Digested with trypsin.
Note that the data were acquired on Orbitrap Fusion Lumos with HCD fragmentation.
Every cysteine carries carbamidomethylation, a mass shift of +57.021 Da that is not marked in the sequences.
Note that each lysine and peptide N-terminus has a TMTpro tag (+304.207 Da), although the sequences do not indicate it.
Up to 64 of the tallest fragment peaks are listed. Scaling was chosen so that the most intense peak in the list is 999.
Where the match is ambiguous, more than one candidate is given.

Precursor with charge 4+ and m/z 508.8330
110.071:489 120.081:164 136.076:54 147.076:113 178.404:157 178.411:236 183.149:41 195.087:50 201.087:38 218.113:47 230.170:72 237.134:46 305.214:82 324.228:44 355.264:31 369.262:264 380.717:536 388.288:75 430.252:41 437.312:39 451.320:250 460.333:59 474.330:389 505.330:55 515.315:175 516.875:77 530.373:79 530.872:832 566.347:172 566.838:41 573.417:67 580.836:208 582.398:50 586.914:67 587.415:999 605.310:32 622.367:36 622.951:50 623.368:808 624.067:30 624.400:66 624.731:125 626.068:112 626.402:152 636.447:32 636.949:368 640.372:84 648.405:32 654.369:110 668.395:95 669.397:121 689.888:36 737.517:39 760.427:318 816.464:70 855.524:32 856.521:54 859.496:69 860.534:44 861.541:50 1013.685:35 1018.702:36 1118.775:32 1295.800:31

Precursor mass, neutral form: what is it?
(m/z − 1.00728) × 4 = 2031.303 Da.

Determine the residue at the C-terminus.
It is lysine (K).

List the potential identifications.
KPILLVHGDK, very strong, 99%

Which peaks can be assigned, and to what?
[(110.07, "imm(H)"), (195.09, "int(HG)"), (237.13, "int(VH)"), (305.21, "tag ion"), (324.23, "int(PIL)"), (369.26, "b1++"), (380.72, "y4++"), (430.25, "y5++"), (437.31, "int(PILL)"), (451.32, "y1"), (474.33, "b3++"), (530.87, "b4++"), (566.35, "y2"), (587.42, "b5++"), (623.37, "y3"), (636.95, "b6++"), (648.41, "y9++"), (737.52, "b1"), (760.43, "y4"), (859.50, "y5"), (1295.80, "y9")]